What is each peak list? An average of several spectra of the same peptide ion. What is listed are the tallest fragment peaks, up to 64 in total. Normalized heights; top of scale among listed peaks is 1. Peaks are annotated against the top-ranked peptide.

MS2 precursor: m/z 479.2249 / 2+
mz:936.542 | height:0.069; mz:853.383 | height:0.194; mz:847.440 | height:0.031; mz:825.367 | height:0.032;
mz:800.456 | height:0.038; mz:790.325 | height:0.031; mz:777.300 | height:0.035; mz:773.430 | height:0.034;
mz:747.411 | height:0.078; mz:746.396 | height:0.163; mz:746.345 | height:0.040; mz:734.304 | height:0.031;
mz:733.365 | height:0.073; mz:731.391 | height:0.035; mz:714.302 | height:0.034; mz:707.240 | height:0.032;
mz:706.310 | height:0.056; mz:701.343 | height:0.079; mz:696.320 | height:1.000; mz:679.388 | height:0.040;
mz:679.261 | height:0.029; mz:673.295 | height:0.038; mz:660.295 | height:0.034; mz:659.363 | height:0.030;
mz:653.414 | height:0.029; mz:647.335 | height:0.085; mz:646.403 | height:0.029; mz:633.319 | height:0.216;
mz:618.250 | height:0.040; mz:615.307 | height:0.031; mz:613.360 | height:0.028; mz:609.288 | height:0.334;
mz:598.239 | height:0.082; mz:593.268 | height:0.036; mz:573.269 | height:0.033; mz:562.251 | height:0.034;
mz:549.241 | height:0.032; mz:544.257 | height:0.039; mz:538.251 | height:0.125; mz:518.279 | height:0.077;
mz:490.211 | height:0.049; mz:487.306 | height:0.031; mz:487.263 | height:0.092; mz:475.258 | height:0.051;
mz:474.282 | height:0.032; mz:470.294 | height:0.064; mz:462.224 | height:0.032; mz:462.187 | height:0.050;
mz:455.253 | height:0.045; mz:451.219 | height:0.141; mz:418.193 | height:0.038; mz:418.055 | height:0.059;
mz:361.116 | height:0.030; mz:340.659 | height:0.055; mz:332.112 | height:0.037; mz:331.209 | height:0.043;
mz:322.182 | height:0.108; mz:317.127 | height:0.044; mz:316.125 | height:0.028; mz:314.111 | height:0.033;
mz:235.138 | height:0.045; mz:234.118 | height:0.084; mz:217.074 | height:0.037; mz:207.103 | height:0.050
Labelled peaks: [(322.182, "y2 +FR"), (451.219, "y3 +E"), (538.251, "y4 +S"), (609.288, "y5 +A"), (696.320, "y6 +S"), (825.367, "y7-H2O"), (332.112, "b3-NH3"), (618.250, "b6-H2O"), (234.118, "a2"), (217.074, "int(SE)")]
First choice: NFSASEFR
How sure: 0.99
Mods: none | Monoisotopic mass: 956.4352 Da | Matched intensity: 41% | Backbone bonds with an ion: 5 of 7 | Order not shown by the fragments: N1-F2, F7-R8

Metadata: This one is from Zea mays. Acquired with CID fragmentation.